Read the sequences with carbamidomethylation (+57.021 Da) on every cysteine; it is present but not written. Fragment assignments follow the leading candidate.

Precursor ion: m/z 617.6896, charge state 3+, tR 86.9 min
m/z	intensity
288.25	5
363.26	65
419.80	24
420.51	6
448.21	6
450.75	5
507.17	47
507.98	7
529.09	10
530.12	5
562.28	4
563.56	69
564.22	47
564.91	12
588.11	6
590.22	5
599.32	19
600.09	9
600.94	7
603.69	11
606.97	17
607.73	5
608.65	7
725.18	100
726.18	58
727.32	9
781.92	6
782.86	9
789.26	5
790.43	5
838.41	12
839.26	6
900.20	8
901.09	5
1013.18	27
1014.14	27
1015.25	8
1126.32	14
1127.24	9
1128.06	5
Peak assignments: 529.09 y(4); 725.18 y(6); 363.26 y(6)++; 838.41 y(7); 419.80 y(7)++; 900.20 b(8); 450.75 b(8)++; 1013.18 b(9); 507.17 b(9)++; 1126.32 b(10); 563.56 b(10)++; 782.86 b(14)++; 603.69 b(11)-H2O++ or b(11)-NH3++; 726.18 y(6) isotope; 839.26 y(7) isotope; 901.09 b(8) isotope; 1127.24 b(10) isotope
Possible identities: {"VPYDWAPAILPVQILR": "fairly high"}
Modifications: none
Elemental formula: C90H139N21O21
Error: +0.8 ppm
Backbone bonds with an ion: 5 of 15
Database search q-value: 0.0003

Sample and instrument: Enzymatic digestion was performed using trypsin. Fragmentation was done with CID. Expect fragment mass errors of up to 0.5 m/z.